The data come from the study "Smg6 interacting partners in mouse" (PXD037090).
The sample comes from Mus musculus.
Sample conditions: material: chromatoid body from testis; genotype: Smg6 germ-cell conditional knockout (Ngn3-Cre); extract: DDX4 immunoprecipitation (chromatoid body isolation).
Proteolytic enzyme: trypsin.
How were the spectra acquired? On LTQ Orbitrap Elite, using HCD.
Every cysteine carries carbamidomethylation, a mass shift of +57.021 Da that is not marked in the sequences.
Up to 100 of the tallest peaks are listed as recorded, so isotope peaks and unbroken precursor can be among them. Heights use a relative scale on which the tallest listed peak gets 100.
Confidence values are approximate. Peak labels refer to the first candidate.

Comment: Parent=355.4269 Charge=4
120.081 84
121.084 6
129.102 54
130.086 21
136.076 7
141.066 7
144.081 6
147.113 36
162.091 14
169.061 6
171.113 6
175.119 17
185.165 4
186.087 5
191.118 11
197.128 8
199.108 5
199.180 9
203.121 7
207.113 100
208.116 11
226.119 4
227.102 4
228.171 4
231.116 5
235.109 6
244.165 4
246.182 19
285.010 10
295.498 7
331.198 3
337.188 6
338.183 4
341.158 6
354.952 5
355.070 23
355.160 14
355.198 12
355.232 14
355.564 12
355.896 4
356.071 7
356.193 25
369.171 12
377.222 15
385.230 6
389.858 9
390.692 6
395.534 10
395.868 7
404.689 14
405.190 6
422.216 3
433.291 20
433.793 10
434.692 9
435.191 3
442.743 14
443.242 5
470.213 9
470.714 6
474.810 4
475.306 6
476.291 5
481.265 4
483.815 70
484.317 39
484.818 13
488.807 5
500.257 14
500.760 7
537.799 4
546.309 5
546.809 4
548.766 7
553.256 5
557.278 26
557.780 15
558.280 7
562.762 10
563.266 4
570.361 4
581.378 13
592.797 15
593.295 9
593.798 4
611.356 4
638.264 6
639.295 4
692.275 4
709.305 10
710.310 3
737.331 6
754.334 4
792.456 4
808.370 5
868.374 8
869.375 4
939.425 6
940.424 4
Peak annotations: 147.113 is y1 | 246.182 is y2 | 377.222 is y3 | 476.291 is y4 | 385.230 is y6^2 | 442.743 is y7^2 | 295.498 is y7^3 | 500.257 is y8^2 | 557.278 is y9^2 | 592.797 is y10^2 | 395.534 is y10^3 | 235.109 is b2 | 129.102 is y1-H2O | 130.086 is y1-NH3 | 228.171 is y2-H2O | 548.766 is y9-NH3^2 | 207.113 is a2 | 186.087 is internal AN | 203.121 is internal VM-CO | 231.116 is internal VM | 120.081 is imm(F) | 121.084 is imm(F)+i | 208.116 is a2+i | 395.868 is y10^3+i | 443.242 is y7^2+i | 500.760 is y8^2+i | 557.780 is y9^2+i | 558.280 is y9^2+2i | 593.295 is y10^2+i | 593.798 is y10^2+2i
Best match: SFANDDRHVMVK
Estimated confidence: 99%
Modified residues: none
Molecular formula: C60H95N19O19S
Calculated mass: 1417.6772 Da
Mass error: +0.9 ppm
Neutral mass: 1417.678 Da